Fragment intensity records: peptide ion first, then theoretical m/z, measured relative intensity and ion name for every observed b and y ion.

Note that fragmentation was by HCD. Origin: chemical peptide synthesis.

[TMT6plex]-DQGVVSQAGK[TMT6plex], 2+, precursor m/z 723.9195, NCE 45
* pic 345.197 / 100 <b1>
* pic 376.276 / 17 <y1>
* pic 433.297 / 23 <y2>
* pic 473.256 / 12 <b2>
* pic 504.334 / 16 <y3>
* pic 530.277 / 15 <b3>
* pic 629.346 / 16 <b4>
* pic 632.393 / 5 <y4>
* pic 719.425 / 18 <y5>
* pic 728.414 / 7 <b5>
* pic 815.446 / 4 <b6>
* pic 818.493 / 7 <y6>
* pic 943.505 / 4 <b7>
* pic 974.583 / 4 <y8>
* pic 1102.642 / 7 <y9>

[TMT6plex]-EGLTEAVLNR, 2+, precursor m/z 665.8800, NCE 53
* pic 175.119 / 98 <y1>
* pic 289.162 / 11 <y2>
* pic 359.213 / 46 <b1>
* pic 402.246 / 12 <y3>
* pic 416.234 / 61 <b2>
* pic 501.314 / 50 <y4>
* pic 529.318 / 56 <b3>
* pic 572.352 / 15 <y5>
* pic 630.366 / 53 <b4>
* pic 701.394 / 4 <y6>
* pic 759.409 / 100 <b5>
* pic 802.442 / 16 <y7>
* pic 830.446 / 29 <b6>
* pic 929.514 / 3 <b7>

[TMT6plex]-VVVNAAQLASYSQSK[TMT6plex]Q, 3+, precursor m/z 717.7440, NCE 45
* pic 147.076 / 10 <y1>
* pic 329.239 / 30 <b1>
* pic 428.307 / 58 <b2>
* pic 504.334 / 17 <y2>
* pic 527.375 / 43 <b3>
* pic 591.366 / 26 <y3>
* pic 641.418 / 100 <b4>
* pic 712.456 / 69 <b5>
* pic 719.425 / 7 <y4>
* pic 783.493 / 47 <b6>
* pic 806.457 / 19 <y5>
* pic 911.551 / 23 <b7>
* pic 969.520 / 4 <y6>
* pic 1024.635 / 2 <b8>
* pic 1056.552 / 5 <y7>
* pic 1127.589 / 3 <y8>

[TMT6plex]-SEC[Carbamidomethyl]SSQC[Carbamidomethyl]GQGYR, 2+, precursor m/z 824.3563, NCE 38
* pic 175.119 / 100 <y1>
* pic 317.202 / 57 <b1>
* pic 395.204 / 24 <y3>
* pic 446.245 / 83 <b2>
* pic 580.284 / 46 <y5>
* pic 606.275 / 47 <b3>
* pic 693.307 / 48 <b4>
* pic 740.314 / 46 <y6>
* pic 780.340 / 34 <b5>
* pic 908.398 / 70 <b6>
* pic 1042.437 / 30 <y9>
* pic 1068.429 / 35 <b7>
* pic 1202.468 / 44 <y10>
* pic 1253.509 / 30 <b9>
* pic 1331.510 / 22 <y11>

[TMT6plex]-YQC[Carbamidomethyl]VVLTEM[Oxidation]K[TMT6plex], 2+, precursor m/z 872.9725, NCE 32
* pic 376.276 / 39 <y1>
* pic 393.234 / 66 <b1>
* pic 521.292 / 54 <b2>
* pic 523.311 / 16 <y2>
* pic 652.354 / 11 <y3>
* pic 681.323 / 54 <b3>
* pic 753.401 / 24 <y4>
* pic 780.391 / 73 <b4>
* pic 866.485 / 24 <y5>
* pic 879.460 / 100 <b5>
* pic 965.554 / 19 <y6>
* pic 992.544 / 61 <b6>
* pic 1064.622 / 6 <y7>
* pic 1093.591 / 32 <b7>
* pic 1222.634 / 35 <b8>
* pic 1224.653 / 11 <y8>
* pic 1352.712 / 8 <y9>
* pic 1369.669 / 3 <b9>

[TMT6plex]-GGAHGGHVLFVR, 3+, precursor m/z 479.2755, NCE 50
* pic 175.119 / 54 <y1>
* pic 274.187 / 9 <y2>
* pic 276.658 / 22 <b4^2>
* pic 287.192 / 11 <b1>
* pic 305.169 / 11 <b5^2>
* pic 333.680 / 6 <b6^2>
* pic 344.213 / 61 <b2>
* pic 385.737 / 1 <y6^2>
* pic 402.209 / 8 <b7^2>
* pic 414.248 / 4 <y7^2>
* pic 415.250 / 100 <b3>
* pic 421.256 / 10 <y3>
* pic 534.340 / 23 <y4>
* pic 552.309 / 21 <b4>
* pic 609.331 / 23 <b5>
* pic 633.408 / 15 <y5>
* pic 666.352 / 20 <b6>
* pic 770.467 / 2 <y6>
* pic 827.489 / 1 <y7>
* pic 884.510 / 3 <y8>

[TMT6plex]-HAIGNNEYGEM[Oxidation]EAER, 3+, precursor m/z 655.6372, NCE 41
* pic 175.119 / 31 <y1>
* pic 184.118 / 5 <b1^2>
* pic 219.637 / 7 <b2^2>
* pic 276.179 / 6 <b3^2>
* pic 304.162 / 6 <y2>
* pic 304.690 / 11 <b4^2>
* pic 361.711 / 17 <b5^2>
* pic 367.229 / 64 <b1>
* pic 375.199 / 20 <y3>
* pic 418.732 / 17 <b6^2>
* pic 438.266 / 100 <b2>
* pic 483.254 / 4 <b7^2>
* pic 504.241 / 14 <y4>
* pic 551.350 / 41 <b3>
* pic 608.372 / 17 <b4>
* pic 651.277 / 7 <y5>
* pic 722.415 / 26 <b5>
* pic 780.319 / 2 <y6>
* pic 836.458 / 12 <b6>
* pic 837.341 / 16 <y7>
* pic 965.500 / 6 <b7>
* pic 1000.404 / 6 <y8>

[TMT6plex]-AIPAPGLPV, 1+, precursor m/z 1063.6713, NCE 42
* pic 215.139 / 28 <y2>
* pic 301.207 / 100 <b1>
* pic 328.223 / 1 <y3>
* pic 414.291 / 43 <b2>
* pic 511.344 / 3 <b3>
* pic 582.381 / 4 <b4>

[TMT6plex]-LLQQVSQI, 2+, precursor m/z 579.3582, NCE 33
* pic 132.102 / 4 <y1>
* pic 260.160 / 11 <y2>
* pic 343.254 / 10 <b1>
* pic 347.193 / 10 <y3>
* pic 456.338 / 26 <b2>
* pic 584.397 / 45 <b3>
* pic 712.456 / 100 <b4>
* pic 811.524 / 52 <b5>
* pic 898.556 / 25 <b6>
* pic 1026.615 / 5 <b7>

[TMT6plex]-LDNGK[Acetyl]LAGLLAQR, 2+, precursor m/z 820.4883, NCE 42
* pic 175.119 / 36 <y1>
* pic 303.178 / 4 <y2>
* pic 343.254 / 30 <b1>
* pic 374.215 / 6 <y3>
* pic 456.771 / 4 <b6^2>
* pic 458.281 / 100 <b2>
* pic 487.299 / 6 <y4>
* pic 492.290 / 2 <b7^2>
* pic 572.324 / 6 <b3>
* pic 629.346 / 4 <b4>
* pic 657.404 / 10 <y6>
* pic 728.441 / 11 <y7>
* pic 799.451 / 20 <b5>
* pic 841.525 / 7 <y8>
* pic 912.535 / 6 <b6>
* pic 983.572 / 6 <b7>
* pic 1040.594 / 16 <b8>
* pic 1068.652 / 8 <y10>
* pic 1153.678 / 4 <b9>
* pic 1182.695 / 54 <y11>
* pic 1297.722 / 17 <y12>

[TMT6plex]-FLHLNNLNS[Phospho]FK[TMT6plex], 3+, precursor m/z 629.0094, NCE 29
* pic 314.194 / 27 <b3^2>
* pic 370.736 / 14 <b4^2>
* pic 376.276 / 42 <y1>
* pic 377.239 / 3 <b1>
* pic 427.758 / 50 <b5^2>
* pic 484.779 / 100 <b6^2>
* pic 490.323 / 16 <b2>
* pic 516.260 / 3 <y6^2>
* pic 523.344 / 33 <y2>
* pic 541.321 / 64 <b7^2>
* pic 573.281 / 5 <y7^2>
* pic 598.343 / 30 <b8^2>
* pic 627.382 / 32 <b3>
* pic 690.343 / 13 <y3>
* pic 740.466 / 15 <b4>
* pic 804.385 / 13 <y4>
* pic 854.509 / 4 <b5>
* pic 917.469 / 4 <y5>
* pic 968.552 / 5 <b6>
* pic 1031.512 / 3 <y6>
* pic 1145.555 / 3 <y7>

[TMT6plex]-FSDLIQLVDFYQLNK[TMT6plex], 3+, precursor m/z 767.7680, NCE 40
* pic 376.276 / 37 <y1>
* pic 377.239 / 5 <b1>
* pic 464.271 / 5 <b2>
* pic 490.319 / 50 <y2>
* pic 579.298 / 64 <b3>
* pic 603.403 / 44 <y3>
* pic 692.382 / 100 <b4>
* pic 731.461 / 16 <y4>
* pic 805.466 / 59 <b5>
* pic 894.525 / 9 <y5>
* pic 933.524 / 54 <b6>
* pic 1041.593 / 3 <y6>
* pic 1046.608 / 10 <b7>
* pic 1145.677 / 3 <b8>
* pic 1156.620 / 6 <y7>
* pic 1260.704 / 8 <b9>

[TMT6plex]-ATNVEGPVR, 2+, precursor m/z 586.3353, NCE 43
* pic 175.119 / 64 <y1>
* pic 274.187 / 2 <y2>
* pic 301.207 / 26 <b1>
* pic 371.240 / 7 <y3>
* pic 402.255 / 16 <b2>
* pic 428.262 / 100 <y4>
* pic 516.298 / 69 <b3>
* pic 557.304 / 8 <y5>
* pic 615.366 / 43 <b4>
* pic 656.373 / 8 <y6>
* pic 744.409 / 41 <b5>
* pic 770.416 / 10 <y7>
* pic 801.430 / 53 <b6>
* pic 871.463 / 18 <y8>
* pic 898.483 / 4 <b7>

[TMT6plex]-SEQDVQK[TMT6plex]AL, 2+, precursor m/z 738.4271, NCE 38
* pic 317.202 / 25 <b1>
* pic 446.245 / 36 <b2>
* pic 560.397 / 29 <y3>
* pic 574.303 / 17 <b3>
* pic 637.361 / 68 <b7^2>
* pic 672.880 / 46 <b8^2>
* pic 688.456 / 26 <y4>
* pic 689.330 / 100 <b4>
* pic 787.524 / 43 <y5>
* pic 788.399 / 25 <b5>
* pic 902.551 / 12 <y6>
* pic 916.457 / 25 <b6>
* pic 1030.609 / 11 <y7>
* pic 1159.652 / 9 <y8>